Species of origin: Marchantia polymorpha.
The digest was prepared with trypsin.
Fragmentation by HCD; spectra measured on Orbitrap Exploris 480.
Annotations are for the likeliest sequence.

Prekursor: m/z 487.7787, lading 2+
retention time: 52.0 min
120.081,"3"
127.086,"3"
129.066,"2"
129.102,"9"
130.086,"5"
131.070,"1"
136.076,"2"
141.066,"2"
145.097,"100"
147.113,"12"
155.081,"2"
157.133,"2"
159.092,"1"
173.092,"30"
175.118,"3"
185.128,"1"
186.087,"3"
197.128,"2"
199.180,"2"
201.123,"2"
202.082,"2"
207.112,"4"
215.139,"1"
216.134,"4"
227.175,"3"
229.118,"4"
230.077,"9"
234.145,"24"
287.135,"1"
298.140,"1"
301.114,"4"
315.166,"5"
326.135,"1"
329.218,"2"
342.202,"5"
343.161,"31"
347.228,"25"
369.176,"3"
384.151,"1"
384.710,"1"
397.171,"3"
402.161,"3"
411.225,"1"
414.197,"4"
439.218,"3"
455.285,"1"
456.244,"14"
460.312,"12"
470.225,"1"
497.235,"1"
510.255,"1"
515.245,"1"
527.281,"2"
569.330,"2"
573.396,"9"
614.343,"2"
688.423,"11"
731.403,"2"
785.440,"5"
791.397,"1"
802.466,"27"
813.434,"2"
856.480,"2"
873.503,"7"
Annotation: {"y1": 147.11, "y2": 234.15, "y3": 347.23, "y4": 460.31, "y5": 573.40, "y6": 688.42, "y7": 802.47, "y8": 873.50, "b2": 173.09, "b3": 287.14, "b4": 402.16, "b5": 515.25, "y1-H2O": 129.10, "y1-NH3": 130.09, "y2-H2O": 216.13, "y3-H2O": 329.22, "y7-NH3": 785.44, "y8-NH3": 856.48, "b2-H2O": 155.08, "b4-H2O": 384.15, "b5-H2O": 497.24, "a2": 145.10, "int. AN": 186.09, "int. LI-CO": 199.18, "int. LS": 201.12, "int. ND-CO": 202.08, "int. LI": 227.18, "int. DL": 229.12, "int. ND": 230.08, "int. AND": 301.11, "int. DLI": 342.20, "int. NDL": 343.16, "int. ANDL": 414.20, "int. DLIL": 455.29, "int. NDLI": 456.24}
First choice: TANDLILSK
Probability correct: 0.99
Chemical formula: C42H75N11O15 | Calculated mass: 973.5444 Da | Precursor error: -1.6 ppm | Bonds covered: 8 of 8 | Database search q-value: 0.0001 | Residues whose order the peaks leave open: none